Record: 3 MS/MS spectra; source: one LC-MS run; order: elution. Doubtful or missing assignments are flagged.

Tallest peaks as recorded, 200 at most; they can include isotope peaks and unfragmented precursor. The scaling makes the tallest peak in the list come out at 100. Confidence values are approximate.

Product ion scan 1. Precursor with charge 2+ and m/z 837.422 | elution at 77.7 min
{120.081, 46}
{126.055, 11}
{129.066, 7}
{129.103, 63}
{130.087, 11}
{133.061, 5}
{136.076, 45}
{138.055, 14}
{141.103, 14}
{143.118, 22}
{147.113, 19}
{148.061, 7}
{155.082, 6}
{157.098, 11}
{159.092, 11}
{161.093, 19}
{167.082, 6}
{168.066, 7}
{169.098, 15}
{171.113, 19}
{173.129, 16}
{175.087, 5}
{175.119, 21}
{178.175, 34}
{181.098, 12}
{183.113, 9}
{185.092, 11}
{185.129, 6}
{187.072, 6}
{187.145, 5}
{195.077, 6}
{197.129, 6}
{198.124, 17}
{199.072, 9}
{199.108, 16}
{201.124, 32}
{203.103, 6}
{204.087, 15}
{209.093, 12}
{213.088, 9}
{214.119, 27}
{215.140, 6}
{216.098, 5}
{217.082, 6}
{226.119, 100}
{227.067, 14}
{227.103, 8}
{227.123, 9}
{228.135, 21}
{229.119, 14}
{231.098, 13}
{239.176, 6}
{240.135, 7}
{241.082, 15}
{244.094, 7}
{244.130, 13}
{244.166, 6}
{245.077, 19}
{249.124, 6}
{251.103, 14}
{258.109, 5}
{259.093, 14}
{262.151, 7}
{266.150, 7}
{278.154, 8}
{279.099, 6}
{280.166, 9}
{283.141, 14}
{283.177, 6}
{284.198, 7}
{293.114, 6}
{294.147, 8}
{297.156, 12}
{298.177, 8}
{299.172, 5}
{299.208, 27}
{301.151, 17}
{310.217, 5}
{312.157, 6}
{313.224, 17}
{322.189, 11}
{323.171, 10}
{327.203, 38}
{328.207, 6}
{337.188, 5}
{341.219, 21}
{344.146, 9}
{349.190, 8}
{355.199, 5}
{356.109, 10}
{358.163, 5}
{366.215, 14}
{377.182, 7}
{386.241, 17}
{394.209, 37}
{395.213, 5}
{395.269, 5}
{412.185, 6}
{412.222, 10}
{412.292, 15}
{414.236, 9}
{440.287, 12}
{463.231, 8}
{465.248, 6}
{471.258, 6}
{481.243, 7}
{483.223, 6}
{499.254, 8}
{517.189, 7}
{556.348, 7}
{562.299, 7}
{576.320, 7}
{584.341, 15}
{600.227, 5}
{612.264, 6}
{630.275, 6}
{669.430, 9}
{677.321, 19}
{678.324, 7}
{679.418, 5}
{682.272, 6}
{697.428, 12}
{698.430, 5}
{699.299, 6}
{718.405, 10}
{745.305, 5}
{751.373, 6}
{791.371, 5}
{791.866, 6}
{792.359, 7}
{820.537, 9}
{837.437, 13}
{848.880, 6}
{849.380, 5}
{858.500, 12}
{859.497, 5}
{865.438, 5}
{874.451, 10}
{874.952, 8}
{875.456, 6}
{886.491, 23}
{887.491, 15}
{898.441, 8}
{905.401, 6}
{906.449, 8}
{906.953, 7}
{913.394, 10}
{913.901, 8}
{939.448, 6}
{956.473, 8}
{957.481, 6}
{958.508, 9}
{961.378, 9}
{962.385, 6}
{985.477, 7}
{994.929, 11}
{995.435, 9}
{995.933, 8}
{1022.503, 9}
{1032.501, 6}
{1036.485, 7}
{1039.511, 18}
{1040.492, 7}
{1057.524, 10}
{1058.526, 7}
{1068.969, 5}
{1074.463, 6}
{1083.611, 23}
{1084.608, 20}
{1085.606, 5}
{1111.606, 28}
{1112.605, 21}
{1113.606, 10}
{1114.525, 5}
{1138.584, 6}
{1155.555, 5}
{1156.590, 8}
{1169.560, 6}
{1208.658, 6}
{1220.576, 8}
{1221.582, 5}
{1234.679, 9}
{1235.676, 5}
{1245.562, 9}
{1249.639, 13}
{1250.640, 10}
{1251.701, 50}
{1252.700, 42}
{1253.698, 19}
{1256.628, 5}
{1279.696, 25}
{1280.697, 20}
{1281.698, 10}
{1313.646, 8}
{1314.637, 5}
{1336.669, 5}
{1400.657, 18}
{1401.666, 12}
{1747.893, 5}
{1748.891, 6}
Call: GVGIISEGNETVEDIAA (90%)
Calculated monoisotopic mass: 1672.8156 Da
Annotation:
129.103  a2
327.203  b4
299.208  a4
214.119  b3
161.093  y2
1039.511  b11-H2O
1400.657  b14
412.292  a5
440.287  b5
1401.666  b14+i
157.098  b2
1057.524  b11
956.473  b10
1156.590  b12
1040.492  b11-NH3
1058.526  b11+i
939.448  b10-NH3
1138.584  b12-H2O
957.481  b10+i
328.207  b4+i

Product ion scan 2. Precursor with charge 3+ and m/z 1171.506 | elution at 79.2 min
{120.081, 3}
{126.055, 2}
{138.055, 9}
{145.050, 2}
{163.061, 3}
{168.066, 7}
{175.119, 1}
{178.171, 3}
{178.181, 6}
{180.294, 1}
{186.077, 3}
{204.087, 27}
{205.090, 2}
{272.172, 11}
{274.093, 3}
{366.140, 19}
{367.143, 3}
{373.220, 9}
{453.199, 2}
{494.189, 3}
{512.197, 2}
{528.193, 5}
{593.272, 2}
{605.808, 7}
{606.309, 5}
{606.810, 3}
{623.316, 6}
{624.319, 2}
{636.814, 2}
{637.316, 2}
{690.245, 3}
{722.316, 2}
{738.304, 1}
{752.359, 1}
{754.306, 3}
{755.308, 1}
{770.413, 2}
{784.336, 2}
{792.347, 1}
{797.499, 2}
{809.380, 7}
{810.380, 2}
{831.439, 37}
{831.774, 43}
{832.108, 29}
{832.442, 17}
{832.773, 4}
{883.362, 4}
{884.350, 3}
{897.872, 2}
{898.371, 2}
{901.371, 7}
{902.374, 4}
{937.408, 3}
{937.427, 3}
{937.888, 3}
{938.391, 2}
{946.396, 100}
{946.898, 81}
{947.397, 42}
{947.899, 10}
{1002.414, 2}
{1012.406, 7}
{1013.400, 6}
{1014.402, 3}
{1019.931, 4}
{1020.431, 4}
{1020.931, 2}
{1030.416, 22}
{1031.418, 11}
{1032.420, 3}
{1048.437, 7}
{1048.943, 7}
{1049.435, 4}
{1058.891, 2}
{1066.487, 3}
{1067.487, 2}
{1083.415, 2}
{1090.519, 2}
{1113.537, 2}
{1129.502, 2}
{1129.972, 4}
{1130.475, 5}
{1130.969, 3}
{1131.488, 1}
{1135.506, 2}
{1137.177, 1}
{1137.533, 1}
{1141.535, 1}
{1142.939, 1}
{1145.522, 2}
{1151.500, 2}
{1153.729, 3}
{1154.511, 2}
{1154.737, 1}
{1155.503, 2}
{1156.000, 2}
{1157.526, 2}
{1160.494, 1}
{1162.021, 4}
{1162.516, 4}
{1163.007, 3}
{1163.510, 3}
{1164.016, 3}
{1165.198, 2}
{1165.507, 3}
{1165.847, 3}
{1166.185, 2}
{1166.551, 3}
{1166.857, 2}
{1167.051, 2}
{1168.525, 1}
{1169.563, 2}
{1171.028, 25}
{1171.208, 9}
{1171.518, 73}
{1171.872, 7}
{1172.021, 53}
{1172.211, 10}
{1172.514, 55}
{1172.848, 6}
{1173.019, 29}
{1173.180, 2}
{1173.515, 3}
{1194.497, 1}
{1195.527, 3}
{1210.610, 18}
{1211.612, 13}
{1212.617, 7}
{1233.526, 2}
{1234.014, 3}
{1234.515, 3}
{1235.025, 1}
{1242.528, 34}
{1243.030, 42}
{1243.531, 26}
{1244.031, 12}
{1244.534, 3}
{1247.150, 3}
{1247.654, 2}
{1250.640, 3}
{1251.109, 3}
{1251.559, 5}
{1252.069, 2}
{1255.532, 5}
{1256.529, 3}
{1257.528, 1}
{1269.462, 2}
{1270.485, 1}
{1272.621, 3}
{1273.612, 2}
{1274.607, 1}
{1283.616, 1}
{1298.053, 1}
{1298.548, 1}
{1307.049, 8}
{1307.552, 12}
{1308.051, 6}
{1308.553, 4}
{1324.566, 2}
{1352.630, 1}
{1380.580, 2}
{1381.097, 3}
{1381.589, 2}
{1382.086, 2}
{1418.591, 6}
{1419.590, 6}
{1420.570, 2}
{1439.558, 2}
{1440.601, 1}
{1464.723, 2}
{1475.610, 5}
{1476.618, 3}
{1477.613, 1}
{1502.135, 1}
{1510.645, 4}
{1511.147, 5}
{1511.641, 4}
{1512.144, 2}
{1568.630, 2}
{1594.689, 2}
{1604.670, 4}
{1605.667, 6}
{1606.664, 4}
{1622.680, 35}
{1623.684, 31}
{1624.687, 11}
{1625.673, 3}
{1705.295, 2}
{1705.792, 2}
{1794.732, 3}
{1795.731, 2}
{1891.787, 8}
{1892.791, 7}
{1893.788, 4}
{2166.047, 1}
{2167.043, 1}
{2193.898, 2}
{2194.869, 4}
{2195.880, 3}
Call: IYDNPYFEPQYGFPPEEDEDEQGESYTPR via the M+1 peak (75%); alternatively other (25%)
Annotation:
272.172  y2
373.220  y3
809.380  y7
623.316  y5
1066.487  y9
120.081  imm(F)
810.380  y7+i
624.319  y5+i
1067.487  y9+i
175.119  y1
752.359  y6
792.347  y7-NH3

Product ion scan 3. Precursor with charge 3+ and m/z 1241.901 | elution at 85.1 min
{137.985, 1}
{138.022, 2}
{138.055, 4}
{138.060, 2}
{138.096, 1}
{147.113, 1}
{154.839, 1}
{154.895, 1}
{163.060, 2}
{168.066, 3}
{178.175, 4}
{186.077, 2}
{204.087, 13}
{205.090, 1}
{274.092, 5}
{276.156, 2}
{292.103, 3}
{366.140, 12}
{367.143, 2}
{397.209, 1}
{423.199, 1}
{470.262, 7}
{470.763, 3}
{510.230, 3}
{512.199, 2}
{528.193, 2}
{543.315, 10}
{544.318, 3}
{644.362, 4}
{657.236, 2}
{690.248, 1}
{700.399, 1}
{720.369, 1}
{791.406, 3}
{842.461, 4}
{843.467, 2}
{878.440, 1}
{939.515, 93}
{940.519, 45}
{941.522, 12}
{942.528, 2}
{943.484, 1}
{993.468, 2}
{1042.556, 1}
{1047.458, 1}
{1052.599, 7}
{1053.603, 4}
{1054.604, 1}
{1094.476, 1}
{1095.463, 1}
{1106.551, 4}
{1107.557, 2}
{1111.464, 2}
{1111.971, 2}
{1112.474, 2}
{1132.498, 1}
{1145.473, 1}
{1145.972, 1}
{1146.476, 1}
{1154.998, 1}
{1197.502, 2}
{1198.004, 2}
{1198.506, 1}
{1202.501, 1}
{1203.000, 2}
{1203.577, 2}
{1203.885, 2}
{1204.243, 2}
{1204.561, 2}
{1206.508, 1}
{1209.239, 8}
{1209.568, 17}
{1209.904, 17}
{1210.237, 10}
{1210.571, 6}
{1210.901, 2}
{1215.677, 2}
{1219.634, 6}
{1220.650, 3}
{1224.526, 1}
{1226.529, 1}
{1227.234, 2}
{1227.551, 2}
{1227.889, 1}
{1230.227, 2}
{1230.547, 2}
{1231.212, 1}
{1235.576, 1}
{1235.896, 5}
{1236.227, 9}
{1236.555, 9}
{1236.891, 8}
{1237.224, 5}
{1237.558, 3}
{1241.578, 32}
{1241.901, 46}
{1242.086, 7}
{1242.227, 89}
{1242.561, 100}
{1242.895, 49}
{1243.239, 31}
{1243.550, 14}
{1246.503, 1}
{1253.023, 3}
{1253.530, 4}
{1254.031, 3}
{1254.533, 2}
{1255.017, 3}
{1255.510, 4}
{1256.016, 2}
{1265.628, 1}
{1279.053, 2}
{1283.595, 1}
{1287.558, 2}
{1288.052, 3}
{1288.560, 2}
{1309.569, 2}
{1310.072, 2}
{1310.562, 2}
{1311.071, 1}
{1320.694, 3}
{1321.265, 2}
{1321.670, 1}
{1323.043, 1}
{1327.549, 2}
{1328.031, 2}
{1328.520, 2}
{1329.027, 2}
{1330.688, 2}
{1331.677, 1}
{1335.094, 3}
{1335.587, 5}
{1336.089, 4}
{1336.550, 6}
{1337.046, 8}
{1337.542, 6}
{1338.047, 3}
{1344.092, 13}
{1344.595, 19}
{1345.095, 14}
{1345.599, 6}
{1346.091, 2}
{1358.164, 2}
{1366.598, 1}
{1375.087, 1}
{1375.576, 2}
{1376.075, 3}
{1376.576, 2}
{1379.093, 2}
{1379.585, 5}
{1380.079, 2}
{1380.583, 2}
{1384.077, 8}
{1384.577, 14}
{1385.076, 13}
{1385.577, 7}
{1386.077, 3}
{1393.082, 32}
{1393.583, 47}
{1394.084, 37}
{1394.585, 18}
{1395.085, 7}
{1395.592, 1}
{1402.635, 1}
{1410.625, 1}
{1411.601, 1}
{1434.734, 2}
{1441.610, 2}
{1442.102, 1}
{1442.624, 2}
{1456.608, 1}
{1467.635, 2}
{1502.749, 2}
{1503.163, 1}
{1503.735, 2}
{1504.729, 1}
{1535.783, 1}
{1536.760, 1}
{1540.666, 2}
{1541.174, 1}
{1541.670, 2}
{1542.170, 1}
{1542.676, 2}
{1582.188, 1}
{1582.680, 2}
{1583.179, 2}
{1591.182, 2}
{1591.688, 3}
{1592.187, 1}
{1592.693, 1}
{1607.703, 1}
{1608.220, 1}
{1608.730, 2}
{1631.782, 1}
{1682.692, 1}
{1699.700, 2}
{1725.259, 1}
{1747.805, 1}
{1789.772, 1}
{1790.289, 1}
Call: GHDLSPLASDILTNTS[Phospho]GSMDEGDDYLPPTTPAVEK (45%); alternatively GHDLSPLASDILTNTSGS[Phospho]MDEGDDYLPPTTPAVEK (40%); alternatively GHDLSPLASDILTNT[Phospho]SGSMDEGDDYLPPTTPAVEK (5%)
The site of the modification is ambiguous.
Annotation (top candidate):
1242.561  prec^3+2i
939.515  y9
1242.227  prec^3+i
1242.895  prec^3+3i
1393.583  b26^2+i
1241.901  prec^3
940.519  y9+i
1394.084  b26^2+2i
1393.082  b26^2
1344.595  b26-H3PO4^2+i
1394.585  b26^2+3i
1209.904  prec-H3PO4^3+2i
1209.568  prec-H3PO4^3+i
1384.577  b26-H2O^2+i
1345.095  b26-H3PO4^2+2i
1344.092  b26-H3PO4^2
1385.076  b26-H2O^2+2i
941.522  y9+2i
543.315  y5
1210.237  prec-H3PO4^3+3i
1236.555  prec-H2O^3+2i
1236.227  prec-H2O^3+i
1209.239  prec-H3PO4^3
1384.077  b26-H2O^2
1337.046  b25^2+i
1236.891  prec-H2O^3+3i
1385.577  b26-H2O^2+3i
470.262  y9^2
1052.599  y10
1336.550  b25^2
1345.599  b26-H3PO4^2+3i
1337.542  b25^2+2i
1219.634  b12
1235.896  prec-H2O^3
1106.551  b11
1053.603  y10+i
1255.510  b24^2+i
1253.530  y23^2+i
842.461  y8
644.362  y6
1255.017  b24^2
470.763  y9^2+i
292.103  b3-H2O
1320.694  b13
1253.023  y23^2
1254.031  y23^2+2i
544.318  y5+i
510.230  b5
791.406  b8
1338.047  b25^2+3i
1288.052  b25-H3PO4^2+i
1591.688  b30^2+i
1107.557  b11+i
1310.072  y24^2+i
1582.680  b30-H2O^2+i
1254.533  y23^2+3i
1215.677  y11
1328.031  b25-NH3^2
1198.004  b23^2+i
1309.569  y24^2
1583.179  b30-H2O^2+2i
1288.560  b25-H3PO4^2+2i
1502.749  y14
1287.558  b25-H3PO4^2
1203.000  y22^2+i
1197.502  b23^2
276.156  y2
1111.971  b21^2+i
1256.016  b24^2+2i
942.528  y9+3i
1330.688  y12
1434.734  b14
993.468  b10
1310.562  y24^2+2i
1591.182  b30^2
1441.610  b27^2
1540.666  b29^2
1112.474  b21^2+2i
1111.464  b21^2
843.467  y8+i
1541.670  b29^2+2i
1327.549  b25-H2O^2
147.113  y1
1535.783  b15
1542.170  b29^2+3i
878.440  b9
1145.473  y21^2
1582.188  b30-H2O^2
1145.972  y21^2+i
1442.102  b27^2+i
1592.693  b30^2+3i
1592.187  b30^2+2i
720.369  b7
1146.476  y21^2+2i
1541.174  b29^2+i
1202.501  y22^2
1246.503  b24-NH3^2
423.199  b4
1054.604  y10+2i
1311.071  y24^2+3i
1198.506  b23^2+2i
1631.782  y15
397.209  internal-PPTT

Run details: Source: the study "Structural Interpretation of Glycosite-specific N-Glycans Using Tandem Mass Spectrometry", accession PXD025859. Peptides were produced with trypsin as the protease. Setup: Orbitrap Fusion Lumos, HCD.